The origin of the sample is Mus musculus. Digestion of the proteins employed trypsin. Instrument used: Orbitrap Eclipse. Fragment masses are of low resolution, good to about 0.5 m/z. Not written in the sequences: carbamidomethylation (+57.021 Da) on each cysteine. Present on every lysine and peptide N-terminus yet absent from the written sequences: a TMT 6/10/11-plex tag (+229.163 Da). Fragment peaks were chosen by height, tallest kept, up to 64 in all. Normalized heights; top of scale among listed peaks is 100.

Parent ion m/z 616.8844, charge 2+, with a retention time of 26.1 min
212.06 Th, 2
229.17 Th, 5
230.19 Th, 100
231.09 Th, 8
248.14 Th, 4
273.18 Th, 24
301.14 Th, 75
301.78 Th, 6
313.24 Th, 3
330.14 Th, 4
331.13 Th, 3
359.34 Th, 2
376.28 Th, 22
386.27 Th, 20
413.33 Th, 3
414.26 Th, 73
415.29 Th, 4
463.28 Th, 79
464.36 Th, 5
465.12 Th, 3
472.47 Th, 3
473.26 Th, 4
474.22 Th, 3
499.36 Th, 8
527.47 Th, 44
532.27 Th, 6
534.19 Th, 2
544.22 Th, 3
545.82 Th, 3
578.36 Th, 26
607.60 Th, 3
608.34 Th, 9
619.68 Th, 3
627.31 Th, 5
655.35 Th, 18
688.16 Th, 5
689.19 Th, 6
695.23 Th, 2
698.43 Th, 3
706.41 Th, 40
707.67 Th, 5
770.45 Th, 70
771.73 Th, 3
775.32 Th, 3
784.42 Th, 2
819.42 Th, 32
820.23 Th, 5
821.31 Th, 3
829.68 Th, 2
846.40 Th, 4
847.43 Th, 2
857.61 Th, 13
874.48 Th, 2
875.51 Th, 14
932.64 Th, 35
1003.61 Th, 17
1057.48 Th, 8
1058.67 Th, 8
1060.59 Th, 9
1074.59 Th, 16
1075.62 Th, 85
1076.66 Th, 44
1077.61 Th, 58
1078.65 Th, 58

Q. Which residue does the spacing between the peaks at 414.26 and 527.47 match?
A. The difference is 113.21, which corresponds to leucine or isoleucine (L/I), residue mass 113.08.

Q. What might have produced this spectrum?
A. ALLQDSK
Estimated probability: 0.99
Runners-up: none

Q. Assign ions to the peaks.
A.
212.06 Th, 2 [none]
229.17 Th, 5 [none]
230.19 Th, 100 [none]
231.09 Th, 8 [none]
248.14 Th, 4 [none]
273.18 Th, 24 [a1+]
301.14 Th, 75 [b1+]
301.78 Th, 6 [none]
313.24 Th, 3 [none]
330.14 Th, 4 [none]
331.13 Th, 3 [none]
359.34 Th, 2 [y1-NH3+]
376.28 Th, 22 [y1+]
386.27 Th, 20 [a2+]
413.33 Th, 3 [none]
414.26 Th, 73 [b2+]
415.29 Th, 4 [b2+ isotope]
463.28 Th, 79 [y2+]
464.36 Th, 5 [y2+ isotope]
465.12 Th, 3 [none]
472.47 Th, 3 [none]
473.26 Th, 4 [none]
474.22 Th, 3 [none]
499.36 Th, 8 [a3+]
527.47 Th, 44 [b3+]
532.27 Th, 6 [none]
534.19 Th, 2 [none]
544.22 Th, 3 [none]
545.82 Th, 3 [none]
578.36 Th, 26 [y3+]
607.60 Th, 3 [none]
608.34 Th, 9 [none]
619.68 Th, 3 [none]
627.31 Th, 5 [none]
655.35 Th, 18 [b4+]
688.16 Th, 5 [none]
689.19 Th, 6 [none]
695.23 Th, 2 [none]
698.43 Th, 3 [none]
706.41 Th, 40 [y4+]
707.67 Th, 5 [none]
770.45 Th, 70 [b5+]
771.73 Th, 3 [none]
775.32 Th, 3 [none]
784.42 Th, 2 [none]
819.42 Th, 32 [y5+]
820.23 Th, 5 [y5+ isotope]
821.31 Th, 3 [none]
829.68 Th, 2 [none]
846.40 Th, 4 [none]
847.43 Th, 2 [none]
857.61 Th, 13 [b6+]
874.48 Th, 2 [none]
875.51 Th, 14 [none]
932.64 Th, 35 [y6+]
1003.61 Th, 17 [none]
1057.48 Th, 8 [none]
1058.67 Th, 8 [none]
1060.59 Th, 9 [none]
1074.59 Th, 16 [none]
1075.62 Th, 85 [none]
1076.66 Th, 44 [none]
1077.61 Th, 58 [none]
1078.65 Th, 58 [none]

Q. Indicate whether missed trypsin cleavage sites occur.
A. No missed sites.